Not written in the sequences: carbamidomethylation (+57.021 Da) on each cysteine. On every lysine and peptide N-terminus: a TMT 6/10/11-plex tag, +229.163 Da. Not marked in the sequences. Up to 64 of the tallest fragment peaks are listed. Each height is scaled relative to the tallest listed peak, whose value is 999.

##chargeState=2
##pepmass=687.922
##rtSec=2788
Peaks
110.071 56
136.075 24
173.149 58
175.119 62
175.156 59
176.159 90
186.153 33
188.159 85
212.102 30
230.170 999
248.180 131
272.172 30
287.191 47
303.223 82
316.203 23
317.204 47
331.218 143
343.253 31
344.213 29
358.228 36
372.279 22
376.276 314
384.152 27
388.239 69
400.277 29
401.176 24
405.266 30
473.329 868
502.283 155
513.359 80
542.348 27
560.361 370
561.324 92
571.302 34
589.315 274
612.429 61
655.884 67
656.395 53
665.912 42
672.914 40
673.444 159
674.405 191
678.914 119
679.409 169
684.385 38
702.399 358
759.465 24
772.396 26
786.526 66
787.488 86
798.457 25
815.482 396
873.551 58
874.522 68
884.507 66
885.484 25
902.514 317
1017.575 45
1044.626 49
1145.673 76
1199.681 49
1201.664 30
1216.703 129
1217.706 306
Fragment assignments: [(230.170, "tag ion"), (303.223, "a1+"), (331.218, "b1+"), (376.276, "y1+"), (388.239, "b2+"), (473.329, "y2+"), (502.283, "b3+"), (542.348, "y3-H2O+"), (560.361, "y3+"), (571.302, "b4-H2O+"), (589.315, "b4+"), (673.444, "y4+"), (674.405, "a5+"), (678.914, "precursor-H2O++"), (679.409, "precursor-NH3++"), (684.385, "b5-H2O+"), (702.399, "b5+"), (786.526, "y5+"), (787.488, "a6+"), (798.457, "b6-NH3+"), (815.482, "b6+"), (874.522, "a7+"), (884.507, "b7-H2O+"), (885.484, "b7-NH3+"), (902.514, "b7+"), (1044.626, "y8+")]
Best candidate: TGNSLLSPK - 99%
Chemical formula: C55[13C]8H109N13[15N]2O18 | Bonds covered: 8 of 8 | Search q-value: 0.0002 | Protein: Guanine nucleotide exchange factor VAV3 (Vav3, Q9R0C8) | Residues: 780-788 | Taxon: Mus musculus | Measured neutral mass: 1373.829 Da

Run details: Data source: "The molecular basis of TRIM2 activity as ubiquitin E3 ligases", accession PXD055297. Species in the dataset: Homo sapiens and Mus musculus. Sample details: method: TMT isobaric labelling, high pH reversed-phase fractionation, nanoLC-MS/MS DDA; fraction: fraction 3. Digestion protease: trypsin. How were the ions fragmented? By HCD.